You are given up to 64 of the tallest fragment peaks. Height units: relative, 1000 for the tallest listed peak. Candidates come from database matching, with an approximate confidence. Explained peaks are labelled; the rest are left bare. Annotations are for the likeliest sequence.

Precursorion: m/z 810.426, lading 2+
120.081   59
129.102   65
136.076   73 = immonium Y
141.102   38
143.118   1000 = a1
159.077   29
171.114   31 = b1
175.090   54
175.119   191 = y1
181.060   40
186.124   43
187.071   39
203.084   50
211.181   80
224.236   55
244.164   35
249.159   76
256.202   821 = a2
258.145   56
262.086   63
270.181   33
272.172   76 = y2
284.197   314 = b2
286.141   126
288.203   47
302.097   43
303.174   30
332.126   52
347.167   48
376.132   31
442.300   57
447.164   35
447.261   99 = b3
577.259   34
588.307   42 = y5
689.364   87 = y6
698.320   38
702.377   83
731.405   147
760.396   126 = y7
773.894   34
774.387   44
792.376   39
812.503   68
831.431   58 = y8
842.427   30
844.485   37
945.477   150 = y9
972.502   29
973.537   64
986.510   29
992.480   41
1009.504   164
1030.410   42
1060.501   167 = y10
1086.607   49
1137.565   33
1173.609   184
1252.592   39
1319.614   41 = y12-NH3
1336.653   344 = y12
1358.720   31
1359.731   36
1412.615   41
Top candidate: (+57.02)-LIYLDNAATSQTPR [0.85]
PTMs: carbamidomethylation on the N-terminus
Calculated monoisotopic mass: 1618.8315 Da
Backbone bonds with an ion: 11 of 13
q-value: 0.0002
Observed mass: 1618.837 Da
Order not shown by the fragments: S10-T12

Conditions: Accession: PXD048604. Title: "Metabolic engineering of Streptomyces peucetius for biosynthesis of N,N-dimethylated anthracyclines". The biological material was derived from Streptomyces peucetius subsp. caesius. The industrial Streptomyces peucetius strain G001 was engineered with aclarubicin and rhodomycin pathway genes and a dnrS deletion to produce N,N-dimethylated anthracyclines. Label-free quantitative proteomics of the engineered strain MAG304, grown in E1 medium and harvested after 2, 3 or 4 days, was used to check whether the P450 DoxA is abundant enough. Peptides were produced with trypsin as the protease. Acquired on Q Exactive HF with HCD.